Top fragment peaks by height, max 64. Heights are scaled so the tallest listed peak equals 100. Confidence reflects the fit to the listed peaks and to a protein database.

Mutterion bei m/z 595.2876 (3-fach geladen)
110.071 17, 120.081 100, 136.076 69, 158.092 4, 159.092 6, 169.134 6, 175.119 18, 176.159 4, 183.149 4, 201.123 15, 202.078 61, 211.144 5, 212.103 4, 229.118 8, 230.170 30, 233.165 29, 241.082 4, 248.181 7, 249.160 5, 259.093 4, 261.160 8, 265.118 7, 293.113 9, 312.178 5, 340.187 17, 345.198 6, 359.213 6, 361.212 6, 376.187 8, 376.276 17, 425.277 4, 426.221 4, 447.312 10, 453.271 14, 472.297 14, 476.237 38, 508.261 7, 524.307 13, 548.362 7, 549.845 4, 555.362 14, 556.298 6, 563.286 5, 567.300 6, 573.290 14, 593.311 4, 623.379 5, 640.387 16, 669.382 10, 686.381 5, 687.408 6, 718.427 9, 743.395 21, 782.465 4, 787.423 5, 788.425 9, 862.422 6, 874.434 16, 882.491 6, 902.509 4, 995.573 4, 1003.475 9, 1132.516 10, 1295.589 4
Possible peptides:
1. FLDLYEEMGIFNHR (99%)
Mods: none; Formula: C82H118N20O23S; Calculated monoisotopic mass: 1782.8399 Da; Error: +0.6 ppm; Share of listed intensity explained: 48%; Bond coverage: 12 of 13; Measured neutral mass: 1782.841 Da; Residues whose order the peaks leave open: F1-L2
Fragment ions: 110.071 H immonium; 120.081 F immonium; 136.076 Y immonium; 158.092 y1-NH3; 175.119 y1; 201.123 internal-LD-CO; 229.118 internal-LD; 233.165 a2; 241.082 internal-EE-H2O; 259.093 internal-EE; 261.160 b2; 265.118 internal-YE-CO; 293.113 internal-YE; 312.178 y2; 376.187 b3; 426.221 y3; 573.290 y4; 686.381 y5; 743.395 y6; 874.434 y7; 1003.475 y8; 1132.516 y9; 1295.589 y10

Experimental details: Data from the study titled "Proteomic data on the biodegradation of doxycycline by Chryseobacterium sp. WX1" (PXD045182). Organism(s): Chryseobacterium sp. P567. Conditions of this sample: strain: WX1; material: cells; time: 24 h; medium: doxycycline degradation medium. Digestion: trypsin. Mass spectrometer: Orbitrap Exploris 480. Fragmentation method: HCD.